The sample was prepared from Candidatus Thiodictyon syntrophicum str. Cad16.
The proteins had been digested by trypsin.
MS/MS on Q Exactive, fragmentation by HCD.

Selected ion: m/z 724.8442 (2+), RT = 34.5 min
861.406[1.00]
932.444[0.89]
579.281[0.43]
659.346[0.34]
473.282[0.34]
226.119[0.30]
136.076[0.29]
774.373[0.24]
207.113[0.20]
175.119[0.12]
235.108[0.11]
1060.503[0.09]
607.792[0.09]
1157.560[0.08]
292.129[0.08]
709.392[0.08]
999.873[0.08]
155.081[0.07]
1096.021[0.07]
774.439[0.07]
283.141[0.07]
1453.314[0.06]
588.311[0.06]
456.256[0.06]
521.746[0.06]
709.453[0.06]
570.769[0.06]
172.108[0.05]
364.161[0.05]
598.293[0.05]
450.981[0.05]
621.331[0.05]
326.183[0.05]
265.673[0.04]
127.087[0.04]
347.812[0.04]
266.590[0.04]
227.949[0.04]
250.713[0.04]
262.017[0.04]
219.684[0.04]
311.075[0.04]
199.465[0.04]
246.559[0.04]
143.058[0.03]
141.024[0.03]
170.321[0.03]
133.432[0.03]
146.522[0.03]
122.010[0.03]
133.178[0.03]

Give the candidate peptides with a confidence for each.
YAGPQASDADNLAR [0.99]

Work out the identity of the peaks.
127.087,int(GP-28)
136.076,imm(Y)
155.081,int(GP)
175.119,y1
207.113,a2
226.119,int(PQ)
235.108,b2
283.141,int(GPQ)
292.129,b3
456.256,y4-17
473.282,y4
521.746,y10-18^2+
570.769,y11-17^2+
579.281,y11^2+
588.311,y5
607.792,y12^2+
659.346,y6
774.373,y7
861.406,y8
932.444,y9
1060.503,y10
1157.560,y11

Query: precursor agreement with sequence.
The theoretical value, m/z 724.8419, yields a relative error of +3.2 ppm.

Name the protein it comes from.
dITP/XTP pyrophosphatase (THSYN_24740, A0A2K8UEB5), residues 94 to 107.

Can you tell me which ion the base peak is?
The signal at m/z 861.406 corresponds to y8, namely the last 8 residues (SDADNLAR), charge 1+.